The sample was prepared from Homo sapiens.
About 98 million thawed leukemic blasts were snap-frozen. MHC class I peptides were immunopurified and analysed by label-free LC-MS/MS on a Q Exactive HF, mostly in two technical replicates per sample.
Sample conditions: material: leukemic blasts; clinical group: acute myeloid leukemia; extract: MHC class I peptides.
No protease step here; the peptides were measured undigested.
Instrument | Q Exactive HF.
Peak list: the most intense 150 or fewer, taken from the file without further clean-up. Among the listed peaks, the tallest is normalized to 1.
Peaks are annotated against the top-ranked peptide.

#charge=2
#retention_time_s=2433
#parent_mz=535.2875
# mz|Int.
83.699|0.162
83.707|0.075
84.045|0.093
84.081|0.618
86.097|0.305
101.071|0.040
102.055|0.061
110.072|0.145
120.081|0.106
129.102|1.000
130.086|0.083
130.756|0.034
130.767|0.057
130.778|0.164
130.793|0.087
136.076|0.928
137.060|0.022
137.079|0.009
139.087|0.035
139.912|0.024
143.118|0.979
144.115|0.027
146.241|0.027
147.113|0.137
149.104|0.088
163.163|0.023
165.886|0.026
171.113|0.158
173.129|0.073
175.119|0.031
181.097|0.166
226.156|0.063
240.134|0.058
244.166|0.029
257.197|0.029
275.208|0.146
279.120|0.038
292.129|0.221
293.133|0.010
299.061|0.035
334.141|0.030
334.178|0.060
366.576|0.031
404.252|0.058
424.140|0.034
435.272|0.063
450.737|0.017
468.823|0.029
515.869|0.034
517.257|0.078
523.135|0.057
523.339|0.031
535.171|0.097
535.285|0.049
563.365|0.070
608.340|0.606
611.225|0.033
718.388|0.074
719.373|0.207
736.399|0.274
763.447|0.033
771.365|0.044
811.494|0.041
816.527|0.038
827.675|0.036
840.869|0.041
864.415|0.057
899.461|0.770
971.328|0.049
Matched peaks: 147.11 -> y(1), 275.21 -> y(2), 404.25 -> y(3), 608.34 -> y(5), 736.40 -> y(6), 899.46 -> y(7), 171.11 -> b(2), 334.18 -> b(3), 129.10 -> y(1)-H2O, 130.09 -> y(1)-NH3, 257.20 -> y(2)-H2O, 718.39 -> y(6)-H2O, 719.37 -> y(6)-NH3, 143.12 -> a(2), 535.29 -> p++, 292.13 -> internal-YQ, 334.14 -> internal-GFE, 84.05 -> immonium E-H2O, 84.08 -> immonium K-NH3, 86.10 -> immonium L/I, 101.07 -> immonium Q, 102.06 -> immonium E, 120.08 -> immonium F, 136.08 -> immonium Y, 137.08 -> immonium Y isotope, 293.13 -> internal-YQ isotope
Interpretation: GIYQGFEKK - confident
PTMs: none | Bonds covered: 6 of 8 | Protein's organism: Homo sapiens | Precursor neutral mass: 1068.560 Da